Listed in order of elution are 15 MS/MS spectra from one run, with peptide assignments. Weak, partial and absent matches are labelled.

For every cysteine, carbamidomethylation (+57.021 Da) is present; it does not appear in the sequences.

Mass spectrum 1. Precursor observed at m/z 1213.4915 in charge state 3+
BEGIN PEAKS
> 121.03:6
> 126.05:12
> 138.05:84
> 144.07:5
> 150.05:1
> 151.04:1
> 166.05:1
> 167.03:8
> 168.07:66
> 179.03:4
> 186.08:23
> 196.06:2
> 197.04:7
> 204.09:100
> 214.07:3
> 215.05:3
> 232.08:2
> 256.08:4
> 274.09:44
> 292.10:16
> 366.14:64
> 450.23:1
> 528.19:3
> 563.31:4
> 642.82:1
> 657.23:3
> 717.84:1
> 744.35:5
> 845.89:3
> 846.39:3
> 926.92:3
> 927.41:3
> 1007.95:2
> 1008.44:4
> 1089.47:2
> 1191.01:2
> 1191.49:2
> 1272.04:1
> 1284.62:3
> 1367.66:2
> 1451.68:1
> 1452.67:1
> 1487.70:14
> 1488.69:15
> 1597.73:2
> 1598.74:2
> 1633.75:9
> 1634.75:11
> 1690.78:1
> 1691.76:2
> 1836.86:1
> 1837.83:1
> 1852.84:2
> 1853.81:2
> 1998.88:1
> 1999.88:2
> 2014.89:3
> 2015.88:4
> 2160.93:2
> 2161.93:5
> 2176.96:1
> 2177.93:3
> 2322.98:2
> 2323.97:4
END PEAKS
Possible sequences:
  YKNNSDISSTR, glycosylated (about 2353 Da of glycan, composition uncertain), taking the precursor as the M+1 isotope peak, probability 0.90
Assignments: y4 450.23, y5 563.31, HexNAc fragment 138.05, HexNAc fragment 144.07, HexNAc-2H2O 168.07, HexNAc-H2O 186.08, HexNAc 204.09, HexHexNAc 366.14, Hex2HexNAc 528.19, Y0^2 642.82, Y1^2 744.35, Y2^2 845.89, Y3^2 926.92, Y4^2 1007.95, Y0 1284.62, Y1 1487.70, Y2 1690.78, Y3 1852.84, Y4 2014.89, Y5 2176.96, Y2^2 M+1 846.39, Y3^2 M+1 927.41, Y4^2 M+1 1008.44, Y1 M+1 1488.69

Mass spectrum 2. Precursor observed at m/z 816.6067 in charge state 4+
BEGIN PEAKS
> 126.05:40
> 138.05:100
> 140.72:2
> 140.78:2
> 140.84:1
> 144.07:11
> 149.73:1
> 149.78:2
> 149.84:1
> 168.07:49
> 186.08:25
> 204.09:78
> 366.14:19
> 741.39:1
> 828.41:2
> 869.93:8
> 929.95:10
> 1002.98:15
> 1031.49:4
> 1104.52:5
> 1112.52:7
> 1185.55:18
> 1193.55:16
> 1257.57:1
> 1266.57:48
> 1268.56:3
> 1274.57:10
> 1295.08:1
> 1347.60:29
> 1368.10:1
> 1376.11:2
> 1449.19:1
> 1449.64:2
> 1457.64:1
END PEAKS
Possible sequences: no peptide assigned

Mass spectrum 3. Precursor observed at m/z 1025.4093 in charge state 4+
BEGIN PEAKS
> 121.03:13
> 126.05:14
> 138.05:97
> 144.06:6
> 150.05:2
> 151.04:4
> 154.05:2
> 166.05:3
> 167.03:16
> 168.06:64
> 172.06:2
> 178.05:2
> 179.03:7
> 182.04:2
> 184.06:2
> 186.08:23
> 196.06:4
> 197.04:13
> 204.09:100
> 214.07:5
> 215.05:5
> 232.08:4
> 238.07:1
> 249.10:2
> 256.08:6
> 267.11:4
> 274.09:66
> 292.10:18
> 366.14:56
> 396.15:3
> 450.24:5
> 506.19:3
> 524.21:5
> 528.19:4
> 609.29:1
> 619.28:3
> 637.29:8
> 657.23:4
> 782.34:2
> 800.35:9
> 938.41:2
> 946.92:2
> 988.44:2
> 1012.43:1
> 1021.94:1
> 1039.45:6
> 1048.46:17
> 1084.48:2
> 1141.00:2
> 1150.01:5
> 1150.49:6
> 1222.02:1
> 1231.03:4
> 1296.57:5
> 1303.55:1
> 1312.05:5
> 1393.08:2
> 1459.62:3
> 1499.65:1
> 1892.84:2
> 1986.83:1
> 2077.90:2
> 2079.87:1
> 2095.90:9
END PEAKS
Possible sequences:
  EHEGAIYPDN[Glycan:HexNAc4Hex5NeuAc2]TTDFQR with an M+1 precursor, probability 0.90
Chemical formula: C165H253N29O91
Share of listed intensity explained: 79%
Cleavages seen: 7 of 15
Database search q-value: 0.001
Residues the ladder does not order: E1-H2, G4-A5, P8-D9, N10-D13, F14-R16
Assignments: y3 450.24, b2 267.11, b3 396.15, b5 524.21, b6 637.29, b7 800.35, b9 1012.43, b2-H2O 249.10, b5-H2O 506.19, b6-H2O 619.28, b7-H2O 782.34, a6 609.29, HexNAc fragment 138.05, HexNAc fragment 144.06, HexNAc-2H2O 168.06, HexNAc-H2O 186.08, HexNAc 204.09, NeuAc-H2O 274.09, NeuAc 292.10, HexHexNAc 366.14, Hex2HexNAc 528.19, HexHexNAcNeuAc 657.23, Y0^2 946.92, Y1^2 1048.46, Y2^2 1150.01, Y3^2 1231.03, Y4^2 1312.05, Y5^2 1393.08, Y0 1892.84, Y1 2095.90

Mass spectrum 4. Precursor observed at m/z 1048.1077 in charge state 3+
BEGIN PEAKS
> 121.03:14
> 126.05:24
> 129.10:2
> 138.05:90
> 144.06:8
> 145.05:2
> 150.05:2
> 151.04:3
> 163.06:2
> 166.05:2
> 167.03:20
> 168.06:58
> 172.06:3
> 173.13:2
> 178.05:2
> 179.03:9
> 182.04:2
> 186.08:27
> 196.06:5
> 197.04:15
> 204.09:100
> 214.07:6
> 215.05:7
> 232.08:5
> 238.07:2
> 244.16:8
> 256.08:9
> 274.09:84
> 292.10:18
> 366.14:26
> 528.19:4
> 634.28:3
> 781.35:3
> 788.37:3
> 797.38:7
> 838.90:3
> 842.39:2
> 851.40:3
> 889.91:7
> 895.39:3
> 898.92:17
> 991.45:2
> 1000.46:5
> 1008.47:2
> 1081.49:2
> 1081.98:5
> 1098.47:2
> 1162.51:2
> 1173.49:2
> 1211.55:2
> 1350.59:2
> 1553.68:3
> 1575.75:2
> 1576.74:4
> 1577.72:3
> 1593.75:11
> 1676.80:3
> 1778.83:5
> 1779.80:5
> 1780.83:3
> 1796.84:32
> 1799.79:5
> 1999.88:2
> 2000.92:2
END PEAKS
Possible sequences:
  ENKDVLN[Glycan:HexNAc3Hex4NeuAc1]FTCEPK, probability 0.90
Chemical formula: C127H204N22O67S
Mass error: +1.9 ppm
Share of listed intensity explained: 73%
Cleavages seen: 5 of 12
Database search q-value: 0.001
Residues the ladder does not order: E1-V5, T9-E11, P12-K13
Assignments: y2 244.16, y5 634.28, y6 781.35, y7 895.39, y8 1008.47, b11 1350.59, y1-H2O 129.10, y8-NH3 991.45, HexNAc fragment 138.05, HexNAc fragment 144.06, HexNAc-2H2O 168.06, HexNAc-H2O 186.08, HexNAc 204.09, NeuAc-H2O 274.09, NeuAc 292.10, HexHexNAc 366.14, Hex2HexNAc 528.19, Y0^2 797.38, Y1^2 898.92, Y2^2 1000.46, Y3^2 1081.49, Y4^2 1162.51, Y0 1593.75, Y1 1796.84, Y3^2 M+1 1081.98

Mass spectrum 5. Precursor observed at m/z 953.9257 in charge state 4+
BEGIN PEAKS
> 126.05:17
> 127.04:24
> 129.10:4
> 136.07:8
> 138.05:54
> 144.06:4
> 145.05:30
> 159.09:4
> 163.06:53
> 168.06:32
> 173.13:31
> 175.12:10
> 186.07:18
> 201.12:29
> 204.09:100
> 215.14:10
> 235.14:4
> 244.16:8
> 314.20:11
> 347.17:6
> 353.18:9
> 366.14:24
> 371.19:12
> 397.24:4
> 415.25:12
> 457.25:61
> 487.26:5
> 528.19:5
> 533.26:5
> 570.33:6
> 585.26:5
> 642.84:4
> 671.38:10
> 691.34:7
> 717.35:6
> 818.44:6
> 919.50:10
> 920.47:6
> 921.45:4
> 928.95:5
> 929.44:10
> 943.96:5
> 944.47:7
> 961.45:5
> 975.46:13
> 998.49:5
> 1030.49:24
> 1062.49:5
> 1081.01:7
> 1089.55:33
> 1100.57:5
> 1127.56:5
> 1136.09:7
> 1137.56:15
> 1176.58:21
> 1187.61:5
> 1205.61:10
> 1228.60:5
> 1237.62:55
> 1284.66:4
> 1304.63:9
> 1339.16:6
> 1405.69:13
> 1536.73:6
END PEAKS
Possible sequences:
  TVLTPATNHM[Oxidation]GN[Glycan:HexNAc2Hex7]VTFTIPANR with an M+1 precursor, probability 0.90
Chemical formula: C156H255N31O76S
Share of listed intensity explained: 56%
Cleavages seen: 9 of 20
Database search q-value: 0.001
Residues the ladder does not order: T1-V2, P5-V13, P18-N20
Assignments: y1 175.12, y4 457.25, y5 570.33, y6 671.38, y7 818.44, y8 919.50, y17^2 928.95, b2 201.12, b3 314.20, b4 415.25, b4-H2O 397.24, b10-NH3^2 533.26, a2 173.13, HexNAc fragment 138.05, HexNAc fragment 144.06, HexNAc-2H2O 168.06, HexNAc-H2O 186.07, HexNAc 204.09, HexHexNAc 366.14, Hex2HexNAc 528.19, Y0^2 1136.09, Y1^2 1237.62, Y2^2 1339.16, int. LT 215.14, int. TPAT 371.19

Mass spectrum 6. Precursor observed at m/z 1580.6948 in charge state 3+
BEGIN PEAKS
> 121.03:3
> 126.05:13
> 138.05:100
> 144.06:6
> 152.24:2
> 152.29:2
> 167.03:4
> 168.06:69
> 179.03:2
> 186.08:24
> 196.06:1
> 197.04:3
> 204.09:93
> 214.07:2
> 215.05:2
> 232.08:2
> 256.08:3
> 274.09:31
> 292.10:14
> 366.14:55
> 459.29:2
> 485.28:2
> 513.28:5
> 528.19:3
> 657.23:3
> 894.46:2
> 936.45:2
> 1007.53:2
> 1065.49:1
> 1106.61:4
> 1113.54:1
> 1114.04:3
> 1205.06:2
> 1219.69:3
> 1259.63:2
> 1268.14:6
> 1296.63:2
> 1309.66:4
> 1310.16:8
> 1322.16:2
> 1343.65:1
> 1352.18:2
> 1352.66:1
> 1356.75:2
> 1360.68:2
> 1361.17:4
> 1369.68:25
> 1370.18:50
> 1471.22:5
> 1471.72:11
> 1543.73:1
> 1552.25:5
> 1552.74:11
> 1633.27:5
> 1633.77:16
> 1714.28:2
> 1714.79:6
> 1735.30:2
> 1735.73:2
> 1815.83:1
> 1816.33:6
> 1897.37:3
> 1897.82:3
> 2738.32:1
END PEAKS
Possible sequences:
  VYIHPFHLVIHN[Glycan:HexNAc4Hex5NeuAc2]ESTCEQLAK, probability 0.90
Chemical formula: C199H311N37O93S
Mass error: +3.4 ppm
Share of listed intensity explained: 85%
Cleavages seen: 9 of 20
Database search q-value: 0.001
Residues the ladder does not order: V1-H4, P5-H7, S14-E17, Q18-K21
Assignments: y4 459.29, y8 936.45, y9 1065.49, b4 513.28, b7 894.46, b8 1007.53, b9 1106.61, b10 1219.69, b11 1356.75, a4 485.28, HexNAc fragment 138.05, HexNAc fragment 144.06, HexNAc-2H2O 168.06, HexNAc-H2O 186.08, HexNAc 204.09, NeuAc-H2O 274.09, NeuAc 292.10, HexHexNAc 366.14, Hex2HexNAc 528.19, HexHexNAcNeuAc 657.23, Y0^2 1268.14, Y1^2 1369.68, Y2^2 1471.22, Y3^2 1552.25, Y4^2 1633.27, Y1^2 M+1 1370.18, Y2^2 M+1 1471.72, Y3^2 M+1 1552.74, Y4^2 M+1 1633.77

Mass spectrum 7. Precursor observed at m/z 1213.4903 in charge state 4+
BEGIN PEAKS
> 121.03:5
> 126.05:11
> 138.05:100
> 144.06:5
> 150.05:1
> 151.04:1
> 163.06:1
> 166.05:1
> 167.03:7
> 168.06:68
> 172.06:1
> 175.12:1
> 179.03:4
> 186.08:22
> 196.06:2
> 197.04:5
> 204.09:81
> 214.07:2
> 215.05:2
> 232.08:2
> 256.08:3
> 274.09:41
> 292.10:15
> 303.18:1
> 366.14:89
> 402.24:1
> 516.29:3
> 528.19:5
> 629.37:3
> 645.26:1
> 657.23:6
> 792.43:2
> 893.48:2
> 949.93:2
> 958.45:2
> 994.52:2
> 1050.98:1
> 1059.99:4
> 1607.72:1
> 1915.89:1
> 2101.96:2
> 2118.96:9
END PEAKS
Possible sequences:
  QDQCIYN[Glycan:HexNAc6Hex7NeuAc2]TTYLNVQR, probability 0.90
Chemical formula: C193H308N32O109S
Mass error: +1.2 ppm
Share of listed intensity explained: 89%
Cleavages seen: 9 of 14
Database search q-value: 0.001
Residues the ladder does not order: Q1-I5, Y6-N7
Assignments: y1 175.12, y2 303.18, y3 402.24, y4 516.29, y5 629.37, y6 792.43, y7 893.48, y8 994.52, b5 645.26, HexNAc fragment 138.05, HexNAc fragment 144.06, HexNAc-2H2O 168.06, HexNAc-H2O 186.08, HexNAc 204.09, NeuAc-H2O 274.09, NeuAc 292.10, HexHexNAc 366.14, Hex2HexNAc 528.19, HexHexNAcNeuAc 657.23, Y0^2 958.45, Y1^2 1059.99, Y0 1915.89, Y1 2118.96

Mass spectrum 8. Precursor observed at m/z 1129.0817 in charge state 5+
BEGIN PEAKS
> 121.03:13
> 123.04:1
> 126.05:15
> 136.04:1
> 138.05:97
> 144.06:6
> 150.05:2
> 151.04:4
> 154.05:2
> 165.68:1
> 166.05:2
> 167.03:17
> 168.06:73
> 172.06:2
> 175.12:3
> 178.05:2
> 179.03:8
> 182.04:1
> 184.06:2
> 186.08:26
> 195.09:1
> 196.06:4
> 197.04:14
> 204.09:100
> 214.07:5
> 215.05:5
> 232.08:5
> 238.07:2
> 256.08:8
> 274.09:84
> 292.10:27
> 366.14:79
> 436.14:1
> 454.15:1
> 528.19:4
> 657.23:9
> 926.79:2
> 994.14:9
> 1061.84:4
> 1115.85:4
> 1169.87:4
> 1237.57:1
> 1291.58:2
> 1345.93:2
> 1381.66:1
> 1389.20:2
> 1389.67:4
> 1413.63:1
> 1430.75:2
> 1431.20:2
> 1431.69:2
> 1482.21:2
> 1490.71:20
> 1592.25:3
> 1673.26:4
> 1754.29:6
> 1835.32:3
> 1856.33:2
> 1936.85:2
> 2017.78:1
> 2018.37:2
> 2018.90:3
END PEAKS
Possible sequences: no confident match

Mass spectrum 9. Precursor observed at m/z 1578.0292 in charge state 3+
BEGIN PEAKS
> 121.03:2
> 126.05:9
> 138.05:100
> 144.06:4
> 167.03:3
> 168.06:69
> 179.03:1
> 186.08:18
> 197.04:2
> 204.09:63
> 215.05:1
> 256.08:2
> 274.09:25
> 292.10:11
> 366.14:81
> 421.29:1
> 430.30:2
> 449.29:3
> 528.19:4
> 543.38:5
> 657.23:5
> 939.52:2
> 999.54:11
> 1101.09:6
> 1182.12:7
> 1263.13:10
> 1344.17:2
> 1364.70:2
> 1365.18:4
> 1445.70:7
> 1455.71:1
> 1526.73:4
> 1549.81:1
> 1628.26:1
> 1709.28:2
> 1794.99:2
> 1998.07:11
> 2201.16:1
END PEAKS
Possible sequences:
  VVLHPN[Glycan:HexNAc6Hex7NeuAc2]YSQVDIGLIK with an M+2 precursor, probability 0.90
Chemical formula: C195H317N29O104
Share of listed intensity explained: 91%
Cleavages seen: 3 of 15
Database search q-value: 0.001
Residues the ladder does not order: V1-H4, P5-D11, G13-K16
Assignments: y4 430.30, y5 543.38, b4 449.29, a4 421.29, HexNAc fragment 138.05, HexNAc fragment 144.06, HexNAc-2H2O 168.06, HexNAc-H2O 186.08, HexNAc 204.09, NeuAc-H2O 274.09, NeuAc 292.10, HexHexNAc 366.14, Hex2HexNAc 528.19, HexHexNAcNeuAc 657.23, Y1^2 999.54, Y2^2 1101.09, Y3^2 1182.12, Y4^2 1263.13, Y5^2 1344.17, Y0 1794.99, Y1 1998.07, Y2 2201.16

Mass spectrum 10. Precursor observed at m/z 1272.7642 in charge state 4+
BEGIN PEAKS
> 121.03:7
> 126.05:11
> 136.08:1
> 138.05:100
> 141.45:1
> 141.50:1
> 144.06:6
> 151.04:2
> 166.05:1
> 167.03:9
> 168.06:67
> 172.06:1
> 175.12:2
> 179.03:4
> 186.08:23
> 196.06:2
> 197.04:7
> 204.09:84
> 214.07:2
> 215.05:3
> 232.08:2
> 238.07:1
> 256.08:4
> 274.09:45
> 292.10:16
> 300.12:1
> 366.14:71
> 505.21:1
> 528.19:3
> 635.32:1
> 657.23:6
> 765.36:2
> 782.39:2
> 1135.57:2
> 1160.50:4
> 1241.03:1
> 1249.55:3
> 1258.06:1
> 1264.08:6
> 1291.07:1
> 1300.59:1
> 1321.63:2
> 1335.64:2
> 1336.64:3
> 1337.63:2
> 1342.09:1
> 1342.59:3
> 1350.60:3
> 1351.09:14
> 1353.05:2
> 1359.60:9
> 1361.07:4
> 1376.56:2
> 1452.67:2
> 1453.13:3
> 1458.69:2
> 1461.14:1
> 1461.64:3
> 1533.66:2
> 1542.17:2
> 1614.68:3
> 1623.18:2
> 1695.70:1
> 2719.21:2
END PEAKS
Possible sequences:
  QQQHLFGSNVTDCSGNFCLFR, glycosylated (about 2571 Da of glycan, composition uncertain), taking the precursor as the M+2 isotope peak, probability 0.90
Assignments: y1 175.12, y9 1160.50, y11 1376.56, b5 635.32, b6 782.39, b4-NH3 505.21, b6-NH3 765.36, b12-H2O 1337.63, HexNAc fragment 138.05, HexNAc fragment 144.06, HexNAc-2H2O 168.06, HexNAc-H2O 186.08, HexNAc 204.09, NeuAc-H2O 274.09, NeuAc 292.10, HexHexNAc 366.14, Hex2HexNAc 528.19, HexHexNAcNeuAc 657.23, Y0^2 1258.06, Y1^2 1359.60, Y2^2 1461.14, Y3^2 1542.17, Y4^2 1623.18, Y2^2 M+1 1461.64

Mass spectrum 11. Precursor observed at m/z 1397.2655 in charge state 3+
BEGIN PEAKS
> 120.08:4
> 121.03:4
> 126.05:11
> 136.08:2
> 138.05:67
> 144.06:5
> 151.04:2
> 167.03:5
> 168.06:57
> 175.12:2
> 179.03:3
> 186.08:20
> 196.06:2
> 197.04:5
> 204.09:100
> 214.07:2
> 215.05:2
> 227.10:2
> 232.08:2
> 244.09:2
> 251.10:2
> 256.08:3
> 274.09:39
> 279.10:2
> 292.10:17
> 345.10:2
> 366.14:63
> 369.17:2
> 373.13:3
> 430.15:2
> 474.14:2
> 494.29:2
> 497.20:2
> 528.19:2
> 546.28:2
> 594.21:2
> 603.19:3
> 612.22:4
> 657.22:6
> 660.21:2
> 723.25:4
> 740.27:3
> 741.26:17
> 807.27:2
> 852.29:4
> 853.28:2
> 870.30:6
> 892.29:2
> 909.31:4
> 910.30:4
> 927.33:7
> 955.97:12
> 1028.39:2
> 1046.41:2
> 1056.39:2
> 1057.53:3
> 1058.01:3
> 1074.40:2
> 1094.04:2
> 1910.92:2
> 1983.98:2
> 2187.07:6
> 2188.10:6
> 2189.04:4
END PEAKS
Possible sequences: unknown

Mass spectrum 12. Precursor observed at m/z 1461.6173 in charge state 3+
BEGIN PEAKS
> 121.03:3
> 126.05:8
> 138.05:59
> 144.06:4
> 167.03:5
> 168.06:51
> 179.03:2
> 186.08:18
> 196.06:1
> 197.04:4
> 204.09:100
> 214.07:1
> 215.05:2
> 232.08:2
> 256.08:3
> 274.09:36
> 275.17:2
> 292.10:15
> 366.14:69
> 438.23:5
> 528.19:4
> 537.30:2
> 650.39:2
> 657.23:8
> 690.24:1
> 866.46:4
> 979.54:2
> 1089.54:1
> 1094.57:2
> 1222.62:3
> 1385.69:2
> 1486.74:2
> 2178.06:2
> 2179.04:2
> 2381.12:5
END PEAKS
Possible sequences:
  SLTFN[Glycan:HexNAc4Hex5NeuAc2]ETYQDISELVYGAK, probability 0.90
Chemical formula: C182H284N28O95
Mass error: +1.1 ppm
Share of listed intensity explained: 92%
Cleavages seen: 10 of 18
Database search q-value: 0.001
Residues the ladder does not order: S1-E6, S12-E13, G17-K19
Assignments: y3 275.17, y4 438.23, y5 537.30, y6 650.39, y8 866.46, y9 979.54, y10 1094.57, y11 1222.62, y12 1385.69, y13 1486.74, HexNAc fragment 138.05, HexNAc fragment 144.06, HexNAc-2H2O 168.06, HexNAc-H2O 186.08, HexNAc 204.09, NeuAc-H2O 274.09, NeuAc 292.10, HexHexNAc 366.14, Hex2HexNAc 528.19, HexHexNAcNeuAc 657.23, Y0^2 1089.54, Y0 2178.06, Y1 2381.12

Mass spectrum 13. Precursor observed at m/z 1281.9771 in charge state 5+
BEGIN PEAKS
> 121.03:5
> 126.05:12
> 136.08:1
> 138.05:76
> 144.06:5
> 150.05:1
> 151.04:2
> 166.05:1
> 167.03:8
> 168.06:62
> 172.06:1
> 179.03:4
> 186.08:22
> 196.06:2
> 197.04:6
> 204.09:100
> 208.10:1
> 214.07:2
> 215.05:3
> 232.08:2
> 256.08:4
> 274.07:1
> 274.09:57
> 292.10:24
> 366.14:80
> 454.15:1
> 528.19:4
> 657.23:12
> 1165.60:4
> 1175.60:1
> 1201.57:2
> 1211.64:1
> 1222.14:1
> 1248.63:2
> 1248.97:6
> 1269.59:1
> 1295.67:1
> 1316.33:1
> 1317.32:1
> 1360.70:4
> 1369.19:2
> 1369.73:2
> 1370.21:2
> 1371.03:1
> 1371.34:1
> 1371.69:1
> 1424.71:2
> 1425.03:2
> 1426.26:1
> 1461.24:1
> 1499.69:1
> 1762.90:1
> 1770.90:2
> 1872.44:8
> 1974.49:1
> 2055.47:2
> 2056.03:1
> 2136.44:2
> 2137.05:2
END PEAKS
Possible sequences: none found

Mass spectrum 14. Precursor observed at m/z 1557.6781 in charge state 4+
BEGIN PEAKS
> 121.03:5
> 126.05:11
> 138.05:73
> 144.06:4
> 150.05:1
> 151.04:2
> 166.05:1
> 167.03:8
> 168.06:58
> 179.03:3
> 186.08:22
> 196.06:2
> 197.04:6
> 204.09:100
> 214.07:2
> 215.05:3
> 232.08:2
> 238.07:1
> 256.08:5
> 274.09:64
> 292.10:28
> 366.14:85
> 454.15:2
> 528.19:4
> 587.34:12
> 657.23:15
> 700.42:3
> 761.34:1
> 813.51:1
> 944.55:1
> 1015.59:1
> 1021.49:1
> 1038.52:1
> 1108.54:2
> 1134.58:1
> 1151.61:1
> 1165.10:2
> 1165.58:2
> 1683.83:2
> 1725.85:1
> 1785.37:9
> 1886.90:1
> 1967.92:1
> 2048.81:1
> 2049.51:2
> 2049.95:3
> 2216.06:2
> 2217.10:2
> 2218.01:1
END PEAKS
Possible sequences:
  YTGN[Glycan:HexNAc5Hex6NeuAc3]ASALFILPDQDKMEEVEAMLLPETLK, probability 0.90
Chemical formula: C259H416N42O128S2
Mass error: +0.9 ppm
Share of listed intensity explained: 88%
Cleavages seen: 7 of 29
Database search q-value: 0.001
Residues the ladder does not order: Y1-I10, P12-E21, P26-K30
Assignments: y5 587.34, y6 700.42, y7 813.51, y8 944.55, y9 1015.59, y19 2216.06, y19^2 1108.54, y20^2 1165.10, b10 1038.52, b11 1151.61, b8-NH3 761.34, b10-NH3 1021.49, b11-NH3 1134.58, HexNAc fragment 138.05, HexNAc fragment 144.06, HexNAc-2H2O 168.06, HexNAc-H2O 186.08, HexNAc 204.09, NeuAc-H2O 274.09, NeuAc 292.10, HexHexNAc 366.14, Hex2HexNAc 528.19, HexHexNAcNeuAc 657.23, Y0^2 1683.83, Y1^2 1785.37, Y2^2 1886.90, Y3^2 1967.92

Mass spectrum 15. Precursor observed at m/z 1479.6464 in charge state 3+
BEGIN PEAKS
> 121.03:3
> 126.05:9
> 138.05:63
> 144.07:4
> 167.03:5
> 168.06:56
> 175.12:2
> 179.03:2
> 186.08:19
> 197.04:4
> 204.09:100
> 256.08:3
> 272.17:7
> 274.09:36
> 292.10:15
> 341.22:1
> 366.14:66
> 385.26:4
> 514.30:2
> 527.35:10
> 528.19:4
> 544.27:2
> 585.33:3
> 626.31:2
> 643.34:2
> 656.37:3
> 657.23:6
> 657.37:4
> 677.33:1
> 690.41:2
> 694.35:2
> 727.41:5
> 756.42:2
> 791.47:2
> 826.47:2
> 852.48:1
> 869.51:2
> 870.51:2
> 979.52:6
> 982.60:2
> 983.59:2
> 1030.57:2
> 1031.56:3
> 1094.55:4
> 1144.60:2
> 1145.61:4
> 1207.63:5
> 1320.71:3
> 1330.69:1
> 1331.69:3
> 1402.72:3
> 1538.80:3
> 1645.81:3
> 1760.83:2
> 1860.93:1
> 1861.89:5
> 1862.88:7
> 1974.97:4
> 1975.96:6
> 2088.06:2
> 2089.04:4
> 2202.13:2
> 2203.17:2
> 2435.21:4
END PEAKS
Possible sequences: unknown

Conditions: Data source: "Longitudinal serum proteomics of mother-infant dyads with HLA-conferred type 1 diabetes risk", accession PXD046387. Sample source (organism): Homo sapiens. Enzyme used for proteolysis: trypsin. Fragmentation by HCD; spectra measured on Q Exactive HF.